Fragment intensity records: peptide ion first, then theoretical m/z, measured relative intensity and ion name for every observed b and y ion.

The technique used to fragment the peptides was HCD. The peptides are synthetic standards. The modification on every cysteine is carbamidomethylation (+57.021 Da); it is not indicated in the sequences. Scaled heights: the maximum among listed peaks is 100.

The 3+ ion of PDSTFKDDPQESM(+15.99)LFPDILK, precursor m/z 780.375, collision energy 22
147.113 [17%] y1+, 213.087 [32%] b2+, 260.197 [23%] y2+, 300.119 [12%] b3+, 373.281 [13%] y3+, 401.167 [10%] b4+, 453.696 [6%] b8++, 488.308 [5%] y4+,
496.778 [14%] y8++, 502.222 [4%] b9++, 540.294 [33%] y9++, 548.235 [17%] b5+, 566.251 [31%] b10++, 585.361 [96%] y5+, 604.815 [7%] y10++, 630.773 [71%] b11++,
674.289 [40%] b12++, 676.330 [9%] b6+, 717.371 [100%] y12++, 732.429 [84%] y6+, 747.806 [50%] b13++, 791.357 [16%] b7+, 804.348 [65%] b14++, 832.398 [6%] y14++,
845.513 [54%] y7+, 877.883 [38%] b15++, 896.445 [9%] y15++, 906.384 [61%] b8+, 969.979 [9%] y16++, 983.922 [11%] b17++, 992.549 [25%] y8+, 1020.503 [10%] y17++,
1040.464 [14%] b18++, 1064.019 [40%] y18++, 1079.581 [37%] y9+, 1097.006 [9%] b19++, 1121.533 [16%] y19++, 1131.495 [13%] b10+, 1208.623 [18%] y10+, 1260.538 [16%] b11+,
1347.570 [4%] b12+

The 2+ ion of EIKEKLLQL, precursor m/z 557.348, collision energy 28
132.102 [21%] y1+, 243.134 [79%] b2+, 260.160 [56%] y2+, 371.229 [10%] b3+, 373.245 [13%] y3+, 427.771 [24%] b7++, 436.284 [90%] y7++, 486.329 [4%] y4+,
491.800 [54%] b8++, 492.826 [53%] y8++, 500.271 [13%] b4+, 614.424 [29%] y5+, 628.366 [8%] b5+, 741.451 [18%] b6+, 743.466 [60%] y6+, 854.535 [46%] b7+,
871.561 [100%] y7+, 982.593 [9%] b8+

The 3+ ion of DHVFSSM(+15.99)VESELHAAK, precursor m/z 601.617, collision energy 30
147.113 [67%] y1+, 218.150 [9%] y2+, 253.093 [69%] b2+, 289.187 [31%] y3+, 352.162 [48%] b3+, 378.206 [8%] y7++, 426.246 [14%] y4+, 492.261 [8%] y9++,
499.230 [9%] b4+, 539.330 [15%] y5+, 609.295 [11%] y11++, 726.345 [9%] y13++, 755.405 [100%] y7+, 820.329 [67%] b7+, 884.447 [79%] y8+, 919.398 [12%] b8+,
983.516 [27%] y9+

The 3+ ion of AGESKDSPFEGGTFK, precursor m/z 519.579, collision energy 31
129.066 [36%] b2+, 147.113 [22%] y1+, 237.121 [1%] b5++, 258.108 [11%] b3+, 294.181 [25%] y2+, 338.151 [7%] b7++, 345.140 [8%] b4+, 386.677 [26%] b8++,
395.229 [7%] y3+, 441.721 [20%] y8++, 452.250 [16%] y4+, 460.211 [4%] b9++, 473.235 [5%] b5+, 509.272 [100%] y5+, 606.798 [11%] y11++, 638.314 [98%] y6+,
650.314 [34%] y12++, 675.294 [71%] b7+, 714.836 [13%] y13++, 743.346 [51%] y14++, 785.383 [35%] y7+, 882.436 [18%] y8+, 919.416 [11%] b9+, 969.468 [8%] y9+,
1084.495 [14%] y10+, 1299.622 [1%] y12+

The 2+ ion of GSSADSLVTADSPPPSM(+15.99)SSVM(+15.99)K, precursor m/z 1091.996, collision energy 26
147.113 [1%] y1+, 294.148 [6%] y2+, 393.217 [1%] y3+, 418.157 [4%] b5+, 480.249 [1%] y4+, 505.189 [1%] b6+, 567.281 [6%] y5+, 590.273 [4%] y11++,
618.273 [15%] b7+, 714.316 [3%] y6+, 717.341 [18%] b8+, 818.389 [7%] b9+, 889.426 [6%] b10+, 898.401 [7%] y8+, 995.454 [17%] y9+, 1004.453 [7%] b11+,
1063.485 [1%] y21++, 1091.485 [35%] b12+, 1092.506 [100%] y10+, 1179.538 [24%] y11+, 1188.538 [1%] b13+, 1285.591 [1%] b14+, 1294.565 [22%] y12+, 1365.603 [16%] y13+,
1466.650 [38%] y14+, 1565.719 [12%] y15+, 1616.711 [1%] b17+

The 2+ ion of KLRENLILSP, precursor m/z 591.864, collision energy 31
116.071 [100%] y1+, 203.103 [88%] y2+, 377.732 [15%] b6++, 434.274 [48%] b7++, 490.816 [27%] b8++, 534.332 [31%] b9++, 754.457 [19%] b6+, 867.541 [69%] b7+,
980.625 [75%] b8+, 1067.657 [31%] b9+

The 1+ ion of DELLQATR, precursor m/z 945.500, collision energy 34
175.119 [100%] y1+, 276.167 [15%] y2+, 347.204 [20%] y3+, 599.304 [36%] b5+, 830.473 [3%] y7+

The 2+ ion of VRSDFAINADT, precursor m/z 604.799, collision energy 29
120.066 [24%] y1+, 235.092 [28%] y2+, 256.177 [3%] b2+, 306.130 [4%] y3+, 338.674 [6%] b6++, 343.209 [1%] b3+, 395.216 [7%] b7++, 420.173 [6%] y4+,
452.238 [11%] b8++, 458.236 [19%] b4+, 487.756 [18%] b9++, 533.257 [1%] y5+, 545.270 [1%] b10++, 605.304 [22%] b5+, 676.341 [100%] b6+, 789.425 [92%] b7+,
903.468 [47%] b8+, 974.505 [29%] b9+, 1089.532 [16%] b10+

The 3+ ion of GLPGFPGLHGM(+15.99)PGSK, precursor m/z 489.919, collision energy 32
147.113 [9%] y1+, 171.113 [9%] b2+, 234.145 [5%] y2+, 268.166 [5%] b3+, 291.166 [2%] y3+, 325.187 [1%] b4+, 365.171 [14%] y7++, 388.219 [20%] y4+,
421.713 [3%] y8++, 450.224 [5%] y9++, 467.251 [21%] b10++, 472.255 [3%] b5+, 498.750 [100%] y10++, 535.254 [3%] y5+, 569.308 [16%] b6+, 572.284 [14%] y11++,
592.276 [23%] y6+, 600.795 [30%] y12++, 649.322 [18%] y13++, 729.335 [14%] y7+, 842.419 [2%] y8+, 899.440 [6%] y9+, 933.494 [6%] b10+, 996.493 [17%] y10+,
1200.583 [1%] y12+

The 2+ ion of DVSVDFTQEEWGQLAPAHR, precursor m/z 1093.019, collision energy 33
175.119 [18%] y1+, 215.103 [14%] b2+, 302.135 [36%] b3+, 312.178 [8%] y2+, 401.203 [2%] b4+, 480.268 [100%] y4+, 516.230 [9%] b5+, 551.305 [38%] y5+,
663.298 [5%] b6+, 664.389 [15%] y6+, 711.350 [1%] y12++, 761.873 [4%] y13++, 764.346 [4%] b7+, 792.448 [9%] y7+, 835.408 [10%] y14++, 849.469 [48%] y8+,
892.405 [2%] b8+, 892.921 [4%] y15++, 942.455 [2%] y16++, 985.971 [5%] y17++, 1021.447 [2%] b9+, 1035.548 [35%] y9+, 1150.490 [5%] b10+, 1164.591 [25%] y10+,
1293.633 [24%] y11+, 1421.692 [15%] y12+, 1522.740 [12%] y13+, 1669.808 [4%] y14+, 1784.835 [2%] y15+

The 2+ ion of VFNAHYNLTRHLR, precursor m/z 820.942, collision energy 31
175.119 [100%] y1+, 247.144 [15%] b2+, 288.203 [13%] y2+, 361.187 [27%] b3+, 425.262 [28%] y3+, 569.283 [26%] b5+, 605.334 [27%] y9++, 640.852 [15%] y10++,
677.344 [10%] b11++, 697.874 [29%] y11++, 732.346 [19%] b6+, 733.886 [16%] b12++, 771.408 [11%] y12++, 1216.622 [19%] b10+, 1353.681 [12%] b11+, 1466.765 [46%] b12+

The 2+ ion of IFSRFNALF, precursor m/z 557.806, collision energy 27
166.086 [36%] y1+, 261.160 [6%] b2+, 279.170 [16%] y2+, 348.192 [1%] b3+, 350.207 [1%] y3+, 383.206 [3%] b6++, 418.724 [17%] b7++, 475.266 [2%] b8++,
504.293 [2%] b4+, 651.361 [2%] b5+, 765.404 [7%] b6+, 767.420 [2%] y6+, 836.441 [100%] b7+, 854.452 [29%] y7+, 949.525 [44%] b8+, 1001.520 [13%] y8+

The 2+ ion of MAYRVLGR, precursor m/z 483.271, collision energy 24
175.119 [100%] y1+, 203.085 [70%] b2+, 232.140 [41%] y2+, 300.701 [8%] y5++, 345.224 [31%] y3+, 366.148 [9%] b3+, 382.232 [15%] y6++, 417.751 [20%] y7++,
444.293 [67%] y4+, 522.249 [30%] b4+, 621.318 [21%] b5+, 734.402 [40%] b6+, 791.423 [78%] b7+

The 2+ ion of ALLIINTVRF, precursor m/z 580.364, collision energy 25
166.086 [16%] y1+, 185.128 [43%] b2+, 298.213 [72%] b3+, 322.187 [7%] y2+, 375.219 [2%] y6++, 411.297 [32%] b4+, 421.256 [3%] y3+, 431.761 [2%] y7++,
488.303 [10%] y8++, 522.303 [11%] y4+, 524.381 [3%] b5+, 636.346 [52%] y5+, 749.430 [100%] y6+, 862.515 [59%] y7+, 975.599 [38%] y8+